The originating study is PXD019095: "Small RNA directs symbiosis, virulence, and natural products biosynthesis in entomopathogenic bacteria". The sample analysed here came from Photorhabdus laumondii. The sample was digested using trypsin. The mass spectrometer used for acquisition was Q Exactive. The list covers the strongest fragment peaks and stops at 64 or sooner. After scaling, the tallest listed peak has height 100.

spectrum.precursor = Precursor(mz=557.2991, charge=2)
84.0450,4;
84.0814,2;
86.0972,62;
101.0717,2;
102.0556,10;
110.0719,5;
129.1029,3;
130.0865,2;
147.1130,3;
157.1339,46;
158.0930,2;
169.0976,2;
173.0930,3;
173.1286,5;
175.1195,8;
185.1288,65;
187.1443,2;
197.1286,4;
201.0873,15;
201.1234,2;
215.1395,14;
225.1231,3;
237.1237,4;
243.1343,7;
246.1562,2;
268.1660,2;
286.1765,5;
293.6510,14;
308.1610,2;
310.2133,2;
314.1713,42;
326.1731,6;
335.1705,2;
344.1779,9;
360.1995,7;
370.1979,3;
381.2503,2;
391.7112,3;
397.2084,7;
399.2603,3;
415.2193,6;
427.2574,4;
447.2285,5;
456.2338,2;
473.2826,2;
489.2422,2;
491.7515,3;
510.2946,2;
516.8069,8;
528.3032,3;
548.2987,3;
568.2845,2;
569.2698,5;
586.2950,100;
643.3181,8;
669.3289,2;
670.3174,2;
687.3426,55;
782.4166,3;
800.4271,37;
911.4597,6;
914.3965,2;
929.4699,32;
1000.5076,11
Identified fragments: 84.0450 (E-H2O immonium) | 86.0972 (L/I immonium) | 102.0556 (E immonium) | 157.1339 (a2) | 158.0930 (y1-NH3) | 173.0930 (internal AE-CO) | 175.1195 (y1) | 185.1288 (b2) | 187.1443 (internal LT-CO) | 197.1286 (internal LT-H2O) | 201.0873 (internal AE) | 215.1395 (internal LT) | 225.1231 (internal EL-H2O) | 243.1343 (internal EL) | 246.1562 (y2) | 286.1765 (a3) | 293.6510 (y5++) | 314.1713 (b3) | 335.1705 (y6-H2O++) | 344.1779 (y6++) | 360.1995 (y3) | 391.7112 (y7-H2O++) | 399.2603 (a4) | 415.2193 (internal AELT) | 427.2574 (b4) | 456.2338 (y8-H2O++) | 489.2422 (y4) | 491.7515 (y9-H2O++) | 510.2946 (b5-H2O) | 528.3032 (b5) | 548.2987 (prec-H2O++) | 568.2845 (y5-H2O) | 569.2698 (y5-NH3) | 586.2950 (y5) | 669.3289 (y6-H2O) | 670.3174 (y6-NH3) | 687.3426 (y6) | 782.4166 (y7-H2O) | 800.4271 (y7) | 911.4597 (y8-H2O) | 929.4699 (y8) | 1000.5076 (y9)
Best candidate: LAELTPENAR (0.99)
Molecular formula: C47H80N14O17
Explained intensity: 89%
Cleavages seen: 9 of 9
Measured neutral mass: 1112.584 Da